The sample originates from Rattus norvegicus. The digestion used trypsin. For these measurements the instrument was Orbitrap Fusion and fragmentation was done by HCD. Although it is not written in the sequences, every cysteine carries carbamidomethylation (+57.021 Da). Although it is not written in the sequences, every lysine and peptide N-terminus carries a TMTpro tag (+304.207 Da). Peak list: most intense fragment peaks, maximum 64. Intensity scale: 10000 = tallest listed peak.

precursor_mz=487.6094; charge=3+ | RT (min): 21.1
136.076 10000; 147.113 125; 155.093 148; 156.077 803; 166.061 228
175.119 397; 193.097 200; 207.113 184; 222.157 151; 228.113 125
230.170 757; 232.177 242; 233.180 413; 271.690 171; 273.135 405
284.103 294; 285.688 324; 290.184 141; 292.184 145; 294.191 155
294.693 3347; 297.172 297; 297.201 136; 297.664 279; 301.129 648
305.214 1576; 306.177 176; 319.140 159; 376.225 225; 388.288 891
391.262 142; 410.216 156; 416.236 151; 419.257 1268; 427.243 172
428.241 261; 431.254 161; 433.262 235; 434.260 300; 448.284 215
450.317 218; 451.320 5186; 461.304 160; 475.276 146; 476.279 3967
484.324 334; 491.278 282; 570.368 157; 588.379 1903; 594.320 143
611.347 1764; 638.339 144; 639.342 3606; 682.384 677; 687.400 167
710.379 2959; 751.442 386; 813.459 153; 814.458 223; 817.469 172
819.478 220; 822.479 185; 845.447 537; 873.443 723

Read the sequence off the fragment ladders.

Precursor (3+) at m/z 487.6094: neutral mass 1459.806 Da.

We read the y series from the C-terminus, starting from water plus a proton (19.018):
y1 451.320: +432.302 = K(+304.21)
y2 588.379: +137.059 = H
y3 751.442: +163.063 = Y
y4 822.479: +71.037 = A
MH+ - last y ion: 638.33 = a stretch of undetermined residues

The b series is read from the N-terminus and starts from a proton (1.007):
b1 419.257: +418.250 = N with the terminal +304.21
b2 476.279: +57.022 = G
b3 639.342: +163.063 = Y
b4 710.379: +71.037 = A
b5 873.443: +163.064 = Y
How far from the last b ion to MH+ minus water? 569.36 = a gap, perhaps H + K(+304.21)

The matched sequence, NGYAYHK, has a theoretical mass of 1459.807 Da.

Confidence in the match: very high
Assignments: 451.32 = y1; 588.38 = y2; 294.69 = y2 2+; 751.44 = y3; 376.23 = y3 2+; 822.48 = y4; 419.26 = b1; 476.28 = b2; 639.34 = b3; 710.38 = b4; 873.44 = b5; 570.37 = y2-H2O; 391.26 = a1; 448.28 = a2; 611.35 = a3; 682.38 = a4; 845.45 = a5; 273.14 = internal-YH-CO; 301.13 = internal-YH; 136.08 = Y immonium; 305.21 = cleaved tag